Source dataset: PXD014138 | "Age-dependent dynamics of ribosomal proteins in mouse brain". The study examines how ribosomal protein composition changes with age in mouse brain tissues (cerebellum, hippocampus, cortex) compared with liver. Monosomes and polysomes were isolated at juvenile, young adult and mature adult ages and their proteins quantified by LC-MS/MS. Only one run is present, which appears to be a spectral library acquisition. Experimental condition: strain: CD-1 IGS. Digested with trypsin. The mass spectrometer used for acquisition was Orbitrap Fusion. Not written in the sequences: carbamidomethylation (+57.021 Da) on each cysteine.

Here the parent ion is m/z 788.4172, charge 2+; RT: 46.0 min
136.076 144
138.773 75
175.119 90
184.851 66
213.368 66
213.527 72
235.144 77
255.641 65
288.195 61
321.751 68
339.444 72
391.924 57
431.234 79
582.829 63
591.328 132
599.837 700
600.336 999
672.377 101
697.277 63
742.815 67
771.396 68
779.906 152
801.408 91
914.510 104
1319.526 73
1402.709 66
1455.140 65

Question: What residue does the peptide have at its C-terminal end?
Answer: The residue is arginine (R).

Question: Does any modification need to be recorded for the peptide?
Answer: None.

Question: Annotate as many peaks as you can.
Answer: 136.08 (imm. Y), 175.12 (y1), 235.14 (a2), 431.23 (y4), 591.33 (y10-NH3++), 599.84 (y10++), 600.34 (y10++ 13C), 672.38 (y6), 779.91 (prec-NH3++), 801.41 (y7), 914.51 (y8)

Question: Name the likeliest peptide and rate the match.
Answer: YVDQRLEQLGAQR, very strong

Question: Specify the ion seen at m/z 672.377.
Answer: Peak m/z 672.377 -> y6: the last 6 residues (QLGAQR), charge 1+.

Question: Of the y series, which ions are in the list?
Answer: y1, y4, y6, y7, y8 and y10.

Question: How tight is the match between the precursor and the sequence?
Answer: The computed m/z is 788.4155; the error is therefore +2.1 ppm.